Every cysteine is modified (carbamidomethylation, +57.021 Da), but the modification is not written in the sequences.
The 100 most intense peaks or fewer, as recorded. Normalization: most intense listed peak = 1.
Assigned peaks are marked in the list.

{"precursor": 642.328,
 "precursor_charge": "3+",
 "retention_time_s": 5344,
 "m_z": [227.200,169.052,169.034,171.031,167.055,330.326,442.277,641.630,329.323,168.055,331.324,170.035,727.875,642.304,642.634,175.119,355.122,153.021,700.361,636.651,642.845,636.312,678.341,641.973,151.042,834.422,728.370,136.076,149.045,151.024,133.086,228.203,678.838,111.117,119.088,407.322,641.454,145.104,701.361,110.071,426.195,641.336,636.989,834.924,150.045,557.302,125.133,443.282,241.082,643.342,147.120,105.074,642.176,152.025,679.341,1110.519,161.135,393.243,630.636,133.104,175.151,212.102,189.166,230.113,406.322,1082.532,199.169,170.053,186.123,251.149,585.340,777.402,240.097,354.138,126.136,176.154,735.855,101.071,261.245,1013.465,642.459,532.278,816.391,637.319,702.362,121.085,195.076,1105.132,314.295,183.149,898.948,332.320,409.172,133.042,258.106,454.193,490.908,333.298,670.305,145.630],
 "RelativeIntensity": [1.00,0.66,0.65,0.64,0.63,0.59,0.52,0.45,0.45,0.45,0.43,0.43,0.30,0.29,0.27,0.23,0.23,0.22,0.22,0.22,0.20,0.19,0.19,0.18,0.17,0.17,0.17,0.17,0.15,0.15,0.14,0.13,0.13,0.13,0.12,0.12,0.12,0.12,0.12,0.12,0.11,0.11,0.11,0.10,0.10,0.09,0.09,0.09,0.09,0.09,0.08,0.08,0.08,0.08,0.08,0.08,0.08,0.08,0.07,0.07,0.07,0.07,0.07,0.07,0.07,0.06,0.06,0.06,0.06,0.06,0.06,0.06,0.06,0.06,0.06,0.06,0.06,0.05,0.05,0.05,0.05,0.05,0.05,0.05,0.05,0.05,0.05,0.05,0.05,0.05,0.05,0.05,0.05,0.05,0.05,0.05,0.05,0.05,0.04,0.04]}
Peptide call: not identified

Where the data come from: Biological source: Arabidopsis thaliana. Experimental condition: material: immunoprecipitated protein; extract: immunoprecipitation, tryptic digest. Proteins were cut into peptides with trypsin. The peptide ions were fragmented by HCD; the mass spectrometer was Q Exactive HF.